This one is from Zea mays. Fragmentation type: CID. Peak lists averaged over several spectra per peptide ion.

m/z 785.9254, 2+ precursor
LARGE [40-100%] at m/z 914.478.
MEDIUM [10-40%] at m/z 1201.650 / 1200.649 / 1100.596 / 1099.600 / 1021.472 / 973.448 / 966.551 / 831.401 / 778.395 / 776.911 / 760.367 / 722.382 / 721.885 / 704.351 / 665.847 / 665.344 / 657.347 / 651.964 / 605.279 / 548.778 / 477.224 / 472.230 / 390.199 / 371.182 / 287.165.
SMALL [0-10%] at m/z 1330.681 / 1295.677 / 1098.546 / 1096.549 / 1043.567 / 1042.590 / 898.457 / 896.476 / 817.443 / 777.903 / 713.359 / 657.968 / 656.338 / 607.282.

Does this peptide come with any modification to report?
No, there is none to report.

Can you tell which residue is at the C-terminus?
K, that is, lysine.

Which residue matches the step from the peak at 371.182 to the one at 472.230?
They sit 101.048 apart, and that matches threonine (T) (residue mass 101.048).

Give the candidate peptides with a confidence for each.
#1 GAIETGKPLVQSNEK 99%

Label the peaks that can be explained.
y3 at 390.199; y4 at 477.224; y5 at 605.279; y6 at 704.351; y7 at 817.443; y8 at 914.478; y9 at 1042.590; y10 at 1099.600; y11 at 1200.649; y12(2+) at 665.344; y13(2+) at 721.885; b4 at 371.182; b5 at 472.230; b7 at 657.347; b10 at 966.551; b13 at 1295.677; y8-H2O at 896.476; y12-H2O(2+) at 656.338; y13-NH3(2+) at 713.359; p-H2O(2+) at 776.911; int(TGK) at 287.165; y12(2+) isotope at 665.847; y11 isotope at 1201.650

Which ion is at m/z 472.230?
The signal at m/z 472.230 is annotated b5: the first 5 residues (GAIET), charge 1+.